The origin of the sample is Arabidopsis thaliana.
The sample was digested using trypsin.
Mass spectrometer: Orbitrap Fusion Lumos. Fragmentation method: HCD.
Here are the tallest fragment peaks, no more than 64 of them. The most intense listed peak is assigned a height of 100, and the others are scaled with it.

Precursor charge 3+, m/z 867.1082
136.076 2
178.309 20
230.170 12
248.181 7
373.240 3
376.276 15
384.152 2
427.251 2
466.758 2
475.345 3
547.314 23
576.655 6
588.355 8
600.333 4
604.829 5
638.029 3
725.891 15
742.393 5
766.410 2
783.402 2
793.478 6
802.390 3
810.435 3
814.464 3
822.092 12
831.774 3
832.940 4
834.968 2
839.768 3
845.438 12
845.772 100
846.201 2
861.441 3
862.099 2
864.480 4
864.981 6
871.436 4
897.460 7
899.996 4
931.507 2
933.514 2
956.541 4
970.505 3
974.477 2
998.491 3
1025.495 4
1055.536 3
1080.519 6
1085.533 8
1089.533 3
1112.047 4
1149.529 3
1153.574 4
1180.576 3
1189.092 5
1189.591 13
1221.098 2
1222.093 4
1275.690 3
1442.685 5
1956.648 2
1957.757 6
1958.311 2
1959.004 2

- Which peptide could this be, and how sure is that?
    (+229.16)-M(+15.99)NLSDEVDLEDYVSRPDK(+229.16) (confident)

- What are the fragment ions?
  {"imm(Y)": 136.076, "tag ion": 230.170, "y1": 376.276, "b2-CH4SO": 427.251, "y7++": 547.314, "y3": 588.355, "y8++": 604.829, "y10++": 725.891, "b5-CH4SO": 742.393, "y11++": 783.402, "y5-NH3": 814.464, "y12++": 832.940, "precursor-CH4SO+++": 845.772, "b6-CH4SO": 871.436, "y13++": 897.460, "b7-CH4SO": 970.505, "y15++": 998.491, "b8-CH4SO": 1085.533, "y17++": 1112.047, "b8": 1149.529, "b11-CH4SO": 1442.685}

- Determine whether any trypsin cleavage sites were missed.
  No.